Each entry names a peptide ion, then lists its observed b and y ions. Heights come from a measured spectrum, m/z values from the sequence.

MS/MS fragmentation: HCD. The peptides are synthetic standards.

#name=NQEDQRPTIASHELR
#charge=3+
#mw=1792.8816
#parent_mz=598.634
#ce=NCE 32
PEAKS
> 175.119   87 <y1>
> 243.109   179 <b2>
> 277.656   70 <y4^2+>
> 288.203   165 <y2>
> 321.172   87 <y5^2+>
> 356.690   75 <y6^2+>
> 372.151   27 <b3>
> 386.173   26 <b6^2+>
> 413.233   19 <y7^2+>
> 417.246   68 <y3>
> 485.223   40 <b8^2+>
> 487.178   20 <b4>
> 512.283   19 <y9^2+>
> 554.305   89 <y4>
> 590.333   82 <y10^2+>
> 641.337   197 <y5>
> 654.363   597 <y11^2+>
> 711.876   432 <y12^2+>
> 712.374   489 <y6>
> 753.850   27 <b13^2+>
> 776.397   999 <y13^2+>
> 825.458   39 <y7>
> 840.427   86 <y14^2+>
> 1023.558   89 <y9>
> 1082.522   36 <b9>

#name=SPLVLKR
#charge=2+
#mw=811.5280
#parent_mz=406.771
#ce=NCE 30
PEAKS
> 175.119   189 <y1>
> 185.092   326 <b2>
> 258.187   24 <y4^2+>
> 298.176   263 <b3>
> 303.214   104 <y2>
> 314.729   150 <y5^2+>
> 363.255   999 <y6^2+>
> 397.245   73 <b4>
> 416.298   507 <y3>
> 510.329   22 <b5>
> 515.366   818 <y4>
> 628.450   759 <y5>
> 638.424   18 <b6>
> 725.503   68 <y6>

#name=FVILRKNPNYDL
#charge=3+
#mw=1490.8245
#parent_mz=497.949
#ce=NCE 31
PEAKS
> 132.102   961 <y1>
> 247.144   758 <b2>
> 315.210   20 <b5^2+>
> 360.228   133 <b3>
> 410.192   47 <y3>
> 436.279   83 <b7^2+>
> 473.312   9 <b4>
> 484.806   35 <b8^2+>
> 510.267   29 <y8^2+>
> 541.827   235 <b9^2+>
> 566.809   236 <y9^2+>
> 621.288   168 <y5>
> 623.351   999 <y10^2+>
> 623.359   999 <b10^2+>
> 629.413   66 <b5>
> 672.885   379 <y11^2+>
> 680.872   506 <b11^2+>
> 757.508   87 <b6>
> 871.551   215 <b7>
> 1019.527   30 <y8>
> 1082.647   25 <b9>
> 1132.611   33 <y9>

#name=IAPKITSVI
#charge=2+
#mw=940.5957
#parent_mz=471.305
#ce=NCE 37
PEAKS
> 132.102   999 <y1>
> 185.128   409 <b2>
> 231.170   123 <y2>
> 282.181   72 <b3>
> 318.202   10 <y3>
> 379.245   12 <y7^2+>
> 410.276   107 <b4>
> 419.250   12 <y4>
> 523.360   97 <b5>
> 532.334   10 <y5>
> 624.408   34 <b6>
> 660.429   32 <y6>
> 711.440   81 <b7>
> 757.482   95 <y7>
> 810.508   14 <b8>
> 828.519   10 <y8>

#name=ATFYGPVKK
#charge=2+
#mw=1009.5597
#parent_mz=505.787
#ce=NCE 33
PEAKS
> 147.113   163 <y1>
> 173.092   407 <b2>
> 236.168   4 <y4^2+>
> 264.679   9 <y5^2+>
> 275.208   340 <y2>
> 320.160   49 <b3>
> 346.211   86 <y6^2+>
> 374.276   23 <y3>
> 419.745   410 <y7^2+>
> 470.269   175 <y8^2+>
> 471.329   249 <y4>
> 483.224   7 <b4>
> 528.350   999 <y5>
> 540.245   6 <b5>
> 691.414   875 <y6>
> 736.366   4 <b7>
> 838.482   584 <y7>
> 864.461   6 <b8>
> 939.530   54 <y8>

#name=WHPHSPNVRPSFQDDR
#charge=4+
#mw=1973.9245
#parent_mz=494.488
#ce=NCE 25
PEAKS
> 175.119   59 <y1>
> 267.119   4 <y4^2+>
> 279.632   55 <b4^2+>
> 290.146   205 <y2>
> 323.148   146 <b5^2+>
> 324.146   394 <b2>
> 371.190   4 <b9^3+>
> 371.675   3 <b6^2+>
> 405.173   33 <y3>
> 421.198   3 <b3>
> 428.696   8 <b7^2+>
> 432.696   7 <y7^2+>
> 444.221   354 <y11^3+>
> 473.232   122 <y12^3+>
> 478.230   2 <b8^2+>
> 481.574   7 <b12^3+>
> 510.746   18 <y8^2+>
> 518.918   66 <y13^3+>
> 524.260   15 <b13^3+>
> 533.231   28 <y4>
> 551.269   999 <y14^3+>
> 556.281   10 <b9^2+>
> 558.257   64 <b4>
> 560.281   43 <y9^2+>
> 562.603   90 <b14^3+>
> 596.956   199 <y15^3+>
> 600.945   21 <b15^3+>
> 617.302   95 <y10^2+>
> 645.289   50 <b5>
> 648.323   10 <b11^2+>
> 665.829   419 <y11^2+>
> 709.345   149 <y12^2+>
> 721.857   16 <b12^2+>
> 742.342   3 <b6>
> 777.874   48 <y13^2+>
> 785.887   3 <b13^2+>
> 826.400   10 <y14^2+>
> 864.385   5 <y7>
> 1119.554   3 <y9>

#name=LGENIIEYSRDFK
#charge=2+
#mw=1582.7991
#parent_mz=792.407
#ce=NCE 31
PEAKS
> 147.113   135 <y1>
> 171.113   80 <b2>
> 294.181   338 <y2>
> 300.155   89 <b3>
> 409.208   16 <y3>
> 414.198   348 <b4>
> 527.282   248 <b5>
> 565.309   24 <y4>
> 640.366   57 <b6>
> 642.833   110 <y10^2+>
> 645.820   16 <b11^2+>
> 652.341   127 <y5>
> 707.354   117 <y11^2+>
> 735.865   180 <y12^2+>
> 769.409   51 <b7>
> 815.405   343 <y6>
> 944.447   698 <y7>
> 1057.531   999 <y8>
> 1170.615   150 <y9>
> 1284.658   89 <y10>
> 1290.632   285 <b11>
> 1437.701   53 <b12>

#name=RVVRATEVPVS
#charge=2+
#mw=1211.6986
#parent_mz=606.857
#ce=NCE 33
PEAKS
> 106.050   37 <y1>
> 205.118   37 <y2>
> 256.177   43 <b2>
> 291.695   11 <b5^2+>
> 302.171   733 <y3>
> 342.219   52 <b6^2+>
> 355.245   23 <b3>
> 401.239   62 <y4>
> 406.741   999 <b7^2+>
> 456.275   762 <b8^2+>
> 504.801   525 <b9^2+>
> 511.346   49 <b4>
> 554.335   880 <b10^2+>
> 582.383   11 <b5>
> 812.474   57 <b7>
> 911.542   114 <b8>
> 957.536   30 <y9>
> 1056.605   70 <y10>

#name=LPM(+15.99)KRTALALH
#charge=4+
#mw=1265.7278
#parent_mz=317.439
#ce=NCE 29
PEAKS
> 156.077   999 <y1>
> 170.603   8 <y3^2+>
> 211.144   6 <b2>
> 227.145   5 <y4^2+>
> 269.161   124 <y2>
> 340.198   141 <y3>
> 352.871   13 <y9^3+>
> 371.227   5 <b10^3+>
> 372.215   9 <b6^2+>
> 385.222   356 <y10^3+>
> 391.238   23 <y7^2+>
> 407.734   80 <b7^2+>
> 453.282   22 <y4>
> 455.285   149 <y8^2+>
> 464.276   14 <b8^2+>
> 499.794   34 <b9^2+>
> 524.319   9 <y5>
> 528.803   66 <y9^2+>
> 814.460   9 <b7>